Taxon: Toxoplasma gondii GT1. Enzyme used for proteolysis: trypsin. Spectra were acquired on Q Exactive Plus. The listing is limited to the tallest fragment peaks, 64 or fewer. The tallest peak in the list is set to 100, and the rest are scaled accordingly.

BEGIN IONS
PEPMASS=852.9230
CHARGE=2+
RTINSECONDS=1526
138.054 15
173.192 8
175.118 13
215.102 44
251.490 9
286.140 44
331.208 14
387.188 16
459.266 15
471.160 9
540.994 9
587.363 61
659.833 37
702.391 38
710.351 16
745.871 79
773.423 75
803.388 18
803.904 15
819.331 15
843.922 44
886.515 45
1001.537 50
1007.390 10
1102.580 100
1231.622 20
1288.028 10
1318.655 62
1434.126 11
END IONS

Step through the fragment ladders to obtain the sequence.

The precursor ion at m/z 852.9230 carries charge 2+, so its neutral mass is 1703.831 Da.

y series | from C-terminus | start H2O + H+ (19.018):
y1 175.118: +156.100 = R
y? 331.208: +156.090 = maybe R, or G + V; order not shown
y? 459.266: +128.058 = Q
y? 587.363: +128.097 = K
y? 702.391: +115.028 = D
y? 773.423: +71.032 = A
y? 886.515: +113.092 = L/I
y? 1001.537: +115.022 = D
y? 1102.580: +101.043 = T
y? 1231.622: +129.042 = E
y? 1318.655: +87.033 = S
Delta mass, final y ion to intact peptide (MH+): 386.18 = an unassigned stretch

From the N-terminus, the b series, with one proton (1.007) as its origin:
b2 215.102: +214.095 = maybe D + V; order not shown
b3 286.140: +71.038 = A
b4 387.188: +101.048 = T
b? 819.331: +432.143 = an unassigned stretch

Putting the steps together: [214.095]ATSETDLADKQ[156.090]R. This is not a full sequence. Leu and Ile weigh the same, so both are written L.

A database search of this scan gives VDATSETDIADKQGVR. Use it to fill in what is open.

214.095 Da is VD, whose residues add up to 214.095.
156.090 Da is GV, whose residues add up to 156.090.
Whole peptide: calculated 1703.833 Da, measured 1703.831.

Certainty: 99%
Assignments:
y10	1102.580
y14²⁺	745.871
y7	773.423
y12	1318.655
y5	587.363
y9	1001.537
y8	886.515
precursor-H2O²⁺	843.922
b3	286.140
b2	215.102
y6	702.391
y12²⁺	659.833
y11	1231.622
y15²⁺	803.388
b4	387.188
y13²⁺	710.351
b8	819.331
y4	459.266
y3	331.208
y1	175.118